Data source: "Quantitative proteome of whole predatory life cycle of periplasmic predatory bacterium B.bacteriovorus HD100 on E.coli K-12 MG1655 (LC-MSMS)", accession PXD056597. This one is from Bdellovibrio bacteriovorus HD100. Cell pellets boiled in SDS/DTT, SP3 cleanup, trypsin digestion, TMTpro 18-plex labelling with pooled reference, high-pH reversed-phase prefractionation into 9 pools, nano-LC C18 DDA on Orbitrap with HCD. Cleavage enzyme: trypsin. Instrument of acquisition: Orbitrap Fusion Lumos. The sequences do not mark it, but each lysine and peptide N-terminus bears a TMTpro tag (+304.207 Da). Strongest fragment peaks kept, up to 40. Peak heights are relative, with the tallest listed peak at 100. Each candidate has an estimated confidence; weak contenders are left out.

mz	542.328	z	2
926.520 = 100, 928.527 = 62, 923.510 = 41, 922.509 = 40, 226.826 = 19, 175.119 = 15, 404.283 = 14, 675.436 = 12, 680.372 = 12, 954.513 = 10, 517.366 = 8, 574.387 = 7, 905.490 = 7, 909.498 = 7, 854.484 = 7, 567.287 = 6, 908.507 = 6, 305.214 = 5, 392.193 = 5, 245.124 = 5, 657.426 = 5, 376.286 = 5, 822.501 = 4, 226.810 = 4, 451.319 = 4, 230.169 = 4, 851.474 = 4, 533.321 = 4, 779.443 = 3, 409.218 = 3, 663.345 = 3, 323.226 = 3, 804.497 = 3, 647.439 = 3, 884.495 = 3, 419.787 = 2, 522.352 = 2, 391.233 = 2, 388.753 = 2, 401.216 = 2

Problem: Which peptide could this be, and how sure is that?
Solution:
#1 VIGTFSR - 0.99

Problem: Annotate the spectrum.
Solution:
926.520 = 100 [unassigned], 928.527 = 62 [unassigned], 923.510 = 41 [unassigned], 922.509 = 40 [unassigned], 226.826 = 19 [unassigned], 175.119 = 15 [y1], 404.283 = 14 [b1], 675.436 = 12 [b4], 680.372 = 12 [y6], 954.513 = 10 [unassigned], 517.366 = 8 [b2], 574.387 = 7 [b3], 905.490 = 7 [unassigned], 909.498 = 7 [unassigned], 854.484 = 7 [unassigned], 567.287 = 6 [y5], 908.507 = 6 [unassigned], 305.214 = 5 [intact tag], 392.193 = 5 [y3-NH3], 245.124 = 5 [y2-NH3], 657.426 = 5 [b4-H2O], 376.286 = 5 [a1], 822.501 = 4 [b5], 226.810 = 4 [unassigned], 451.319 = 4 [unassigned], 230.169 = 4 [unassigned], 851.474 = 4 [unassigned], 533.321 = 4 [p-H2O++], 779.443 = 3 [unassigned], 409.218 = 3 [y3], 663.345 = 3 [y6-NH3], 323.226 = 3 [unassigned], 804.497 = 3 [b5-H2O], 647.439 = 3 [a4], 884.495 = 3 [unassigned], 419.787 = 2 [unassigned], 522.352 = 2 [unassigned], 391.233 = 2 [unassigned], 388.753 = 2 [unassigned], 401.216 = 2 [unassigned]

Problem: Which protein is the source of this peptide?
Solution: Low molecular weight heat shock protein (hspA, Q6MHC0), residues 89 to 95.